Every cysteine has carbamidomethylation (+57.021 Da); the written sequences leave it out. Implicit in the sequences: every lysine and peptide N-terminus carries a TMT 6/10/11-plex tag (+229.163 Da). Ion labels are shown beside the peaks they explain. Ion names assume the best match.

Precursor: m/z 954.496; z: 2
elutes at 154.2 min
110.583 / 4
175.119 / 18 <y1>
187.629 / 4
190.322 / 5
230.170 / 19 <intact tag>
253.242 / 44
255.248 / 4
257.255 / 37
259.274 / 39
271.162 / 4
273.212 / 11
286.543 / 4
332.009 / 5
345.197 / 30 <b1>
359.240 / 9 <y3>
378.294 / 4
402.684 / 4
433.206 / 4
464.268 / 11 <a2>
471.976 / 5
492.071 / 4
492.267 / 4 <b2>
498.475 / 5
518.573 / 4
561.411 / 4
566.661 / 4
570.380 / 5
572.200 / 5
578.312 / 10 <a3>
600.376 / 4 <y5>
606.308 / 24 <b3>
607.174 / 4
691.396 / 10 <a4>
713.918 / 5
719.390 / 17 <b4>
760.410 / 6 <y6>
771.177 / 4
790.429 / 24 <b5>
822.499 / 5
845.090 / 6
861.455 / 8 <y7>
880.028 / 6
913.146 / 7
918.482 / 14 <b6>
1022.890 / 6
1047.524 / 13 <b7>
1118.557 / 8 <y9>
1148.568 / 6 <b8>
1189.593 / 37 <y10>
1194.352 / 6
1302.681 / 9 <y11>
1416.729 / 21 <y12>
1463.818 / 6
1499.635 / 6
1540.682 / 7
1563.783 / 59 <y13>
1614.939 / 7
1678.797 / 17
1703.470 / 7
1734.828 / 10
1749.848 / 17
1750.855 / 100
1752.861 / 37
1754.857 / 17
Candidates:
- DFNLAQETCQLAIR, 0.99
Mods: only the fixed ones; Molecular formula: C79[13C]4H135N22[15N]O26S; Precursor neutral mass: 1906.977 Da

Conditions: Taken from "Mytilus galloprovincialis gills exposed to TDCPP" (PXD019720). Species of origin: Mytilus galloprovincialis. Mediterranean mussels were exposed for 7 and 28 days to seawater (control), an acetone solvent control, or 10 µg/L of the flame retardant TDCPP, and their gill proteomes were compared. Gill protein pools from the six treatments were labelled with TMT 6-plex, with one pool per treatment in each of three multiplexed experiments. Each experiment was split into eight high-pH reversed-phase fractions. Sample details: run type: fraction series; material: gills; mixed conditions: control, solvent control (acetone) and TDCPP 10 µg/L at 7 and 28 days; extract: high pH reversed-phase peptide fraction; fraction: fraction 4. Peptides were generated by digestion with trypsin. Instrument: LTQ Orbitrap Elite.